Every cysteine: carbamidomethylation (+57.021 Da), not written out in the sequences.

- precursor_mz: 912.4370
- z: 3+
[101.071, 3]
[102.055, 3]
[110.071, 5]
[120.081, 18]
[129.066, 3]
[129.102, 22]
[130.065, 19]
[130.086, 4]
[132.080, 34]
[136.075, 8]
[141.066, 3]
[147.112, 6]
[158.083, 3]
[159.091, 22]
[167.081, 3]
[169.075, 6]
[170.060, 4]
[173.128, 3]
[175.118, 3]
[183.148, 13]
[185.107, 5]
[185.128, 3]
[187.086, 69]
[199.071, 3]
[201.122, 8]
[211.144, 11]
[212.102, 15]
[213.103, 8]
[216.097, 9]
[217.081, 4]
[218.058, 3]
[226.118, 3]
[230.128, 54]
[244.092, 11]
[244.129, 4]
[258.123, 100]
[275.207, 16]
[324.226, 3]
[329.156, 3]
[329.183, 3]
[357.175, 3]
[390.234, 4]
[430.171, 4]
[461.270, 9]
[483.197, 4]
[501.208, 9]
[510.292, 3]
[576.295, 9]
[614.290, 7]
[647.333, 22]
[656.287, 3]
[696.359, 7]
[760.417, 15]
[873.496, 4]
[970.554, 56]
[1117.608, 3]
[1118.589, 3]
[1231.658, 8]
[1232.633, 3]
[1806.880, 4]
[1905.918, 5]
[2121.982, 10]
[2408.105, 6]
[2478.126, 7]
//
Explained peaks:
ion	m/z
y1	147.112
y2	275.207
y3	390.234
y4	461.270
y5	576.295
y6	647.333
y7	760.417
y8	873.496
y9	970.554
y10	1117.608
y11	1231.658
y17	1905.918
y19	2121.982
b2	258.123
b3	329.156
b5	501.208
b6	614.290
y1-H2O	129.102
y1-NH3	130.086
b5-H2O	483.197
a2	230.128
internal AG	129.066
internal IS-CO	173.128
internal PI-CO	183.148
internal IA	185.128
internal SE-H2O	199.071
internal IS	201.122
internal PI	211.144
internal SE	217.081
internal GC	218.058
internal AGD	244.092
internal DK	244.129
internal PII	324.226
internal AGDI	357.175
internal WAGD	430.171
internal PIIAD	510.292
Q immonium	101.071
E immonium	102.055
F immonium	120.081
W immonium	159.091
Suggested sequence: AWAGDISETQGCEVNFPIIADADKK
Confidence: 0.99
Runners-up: -
Modifications: only the fixed ones
Theoretical neutral mass: 2734.2908 Da
Explained intensity: 68%
Backbone bonds with an ion: 16 of 24
Neutral mass: 2734.289 Da
Residues the ladder does not order: A1-W2, G4-D5, S7-E8, T9-V14

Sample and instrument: The protease used was trypsin. The peptides were measured on Q Exactive. Processing: isotope clusters collapsed and converted to charge 1; other peaks left as measured.